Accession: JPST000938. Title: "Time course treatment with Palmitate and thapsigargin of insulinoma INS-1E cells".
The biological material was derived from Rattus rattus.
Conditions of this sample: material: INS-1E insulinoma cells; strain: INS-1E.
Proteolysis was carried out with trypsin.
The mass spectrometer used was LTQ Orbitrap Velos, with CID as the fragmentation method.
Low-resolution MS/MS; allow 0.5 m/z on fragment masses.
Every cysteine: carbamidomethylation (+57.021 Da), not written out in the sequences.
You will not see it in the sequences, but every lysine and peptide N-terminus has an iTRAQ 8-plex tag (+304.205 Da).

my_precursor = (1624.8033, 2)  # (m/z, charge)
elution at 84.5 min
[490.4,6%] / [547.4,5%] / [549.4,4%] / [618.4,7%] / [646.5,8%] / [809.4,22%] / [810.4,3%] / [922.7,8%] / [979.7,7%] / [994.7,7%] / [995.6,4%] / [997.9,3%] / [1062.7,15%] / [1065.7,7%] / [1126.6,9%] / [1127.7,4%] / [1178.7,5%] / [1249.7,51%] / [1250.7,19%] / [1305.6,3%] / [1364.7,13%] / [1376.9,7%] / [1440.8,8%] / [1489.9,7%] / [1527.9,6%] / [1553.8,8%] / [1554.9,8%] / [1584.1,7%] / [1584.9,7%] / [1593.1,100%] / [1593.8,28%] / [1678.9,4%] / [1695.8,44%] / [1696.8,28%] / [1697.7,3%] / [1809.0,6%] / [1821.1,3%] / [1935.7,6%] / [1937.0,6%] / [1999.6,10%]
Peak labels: y5 549.4 | y9 994.7 | y10 +A 1065.7 | y11 +L 1178.7 | y12 +A 1249.7 | y13 +D 1364.7 | y14 +Y 1527.9 | y16 +PA 1695.8 | y17 +L 1809.0 | b2 +GQ 490.4 | b3 +G 547.4 | b4 +V 646.5 | b6 +YL 922.7 | b7 +G 979.7 | b8 +M(+15.99) 1126.6 | b11 +PGC 1440.8 | b12 +L 1553.8 | b16 1999.6 | y16-17 1678.9 | a4 618.4 | y7 or b5 809.4 | y9 13C 995.6 | b8 13C 1127.7 | y12 13C 1250.7 | b12 13C 1554.9 | y16 13C 1696.8
ID: GQGVYLGM(+15.99)PGCLPAYDALAGQFIEASSR - 99%
Calculated monoisotopic mass: 3247.5949 Da | Error: -0.9 ppm | Share of listed intensity explained: 61% | Bonds covered: 15 of 27 | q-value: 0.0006 | Observed mass: 3247.592 Da | Order taken from the database: G1-Q2, Y5-L6, P9-C11, P13-A14, G20-I23, E24-R28